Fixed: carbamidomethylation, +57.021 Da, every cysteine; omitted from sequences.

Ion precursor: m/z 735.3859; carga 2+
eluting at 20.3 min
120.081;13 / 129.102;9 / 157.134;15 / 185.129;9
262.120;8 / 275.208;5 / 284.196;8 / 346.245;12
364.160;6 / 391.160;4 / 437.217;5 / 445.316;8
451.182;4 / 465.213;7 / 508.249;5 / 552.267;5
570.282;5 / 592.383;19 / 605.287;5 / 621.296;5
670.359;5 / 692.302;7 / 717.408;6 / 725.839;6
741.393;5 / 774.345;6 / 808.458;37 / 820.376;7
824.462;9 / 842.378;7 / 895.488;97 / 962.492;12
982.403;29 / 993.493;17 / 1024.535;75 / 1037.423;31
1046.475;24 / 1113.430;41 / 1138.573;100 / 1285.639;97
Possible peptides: {"AIFNESSEFVAKK": 0.99}
Modified residues: none | Molecular formula: C67H104N16O21 | Mass error: +0.7 ppm | Backbone bonds with an ion: 9 of 12 | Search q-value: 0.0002 | From protein: Plastid triose phosphate isomerase (A6XGS7) | Order not fixed by the main ion series: A1-I2, S7-E8
What each peak is:
| m/z | ion |
|---|---|
| 1138.573 | y10+ |
| 895.488 | y8+ |
| 1285.639 | y11+ |
| 1024.535 | y9+ |
| 808.458 | y7+ |
| 592.383 | y5+ |
| 157.134 | a2+ |
| 120.081 | imm(F) |
| 346.245 | y3+ |
| 185.129 | b2+ |
| 129.102 | y1-H2O+ |
| 262.120 | internal FN |
| 445.316 | y4+ |
| 275.208 | y2+ |
| 391.160 | internal FNE |
| 451.182 | internal SSEF |

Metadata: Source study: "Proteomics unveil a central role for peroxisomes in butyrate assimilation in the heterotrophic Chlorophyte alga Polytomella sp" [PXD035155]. Sample source (organism): Polytomella sp. SAG 198.80. Sample conditions: strain: SAG 198.80; material: cells; medium: HBP medium with butyrate (1 gC/L); time: exponential growth phase. Digestion enzyme: trypsin. Spectrometer: Q Exactive HF.